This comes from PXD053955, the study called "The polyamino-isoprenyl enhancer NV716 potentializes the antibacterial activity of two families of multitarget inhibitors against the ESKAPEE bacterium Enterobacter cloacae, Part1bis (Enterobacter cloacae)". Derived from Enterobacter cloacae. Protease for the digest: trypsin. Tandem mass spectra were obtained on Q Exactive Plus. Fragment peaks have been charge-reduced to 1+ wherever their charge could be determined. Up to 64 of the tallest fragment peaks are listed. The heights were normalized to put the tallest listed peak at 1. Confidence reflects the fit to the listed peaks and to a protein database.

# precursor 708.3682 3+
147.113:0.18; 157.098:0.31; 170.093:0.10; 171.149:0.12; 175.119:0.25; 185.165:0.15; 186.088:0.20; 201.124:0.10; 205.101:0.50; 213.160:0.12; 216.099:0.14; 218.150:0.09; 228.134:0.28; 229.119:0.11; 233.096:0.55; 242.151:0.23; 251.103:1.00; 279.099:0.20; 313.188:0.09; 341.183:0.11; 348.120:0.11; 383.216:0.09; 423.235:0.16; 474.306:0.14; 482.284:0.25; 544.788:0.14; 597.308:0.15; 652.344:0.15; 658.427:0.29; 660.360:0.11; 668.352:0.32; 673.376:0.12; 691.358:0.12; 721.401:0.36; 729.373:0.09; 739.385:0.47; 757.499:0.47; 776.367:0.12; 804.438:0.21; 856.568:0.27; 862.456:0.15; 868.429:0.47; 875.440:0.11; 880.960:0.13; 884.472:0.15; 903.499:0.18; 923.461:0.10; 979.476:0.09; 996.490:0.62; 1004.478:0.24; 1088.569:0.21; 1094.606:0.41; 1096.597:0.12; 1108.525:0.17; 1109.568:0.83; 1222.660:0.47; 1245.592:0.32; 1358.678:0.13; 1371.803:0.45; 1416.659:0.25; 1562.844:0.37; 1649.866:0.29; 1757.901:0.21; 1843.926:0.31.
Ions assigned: none made
Likeliest peptide: no confident match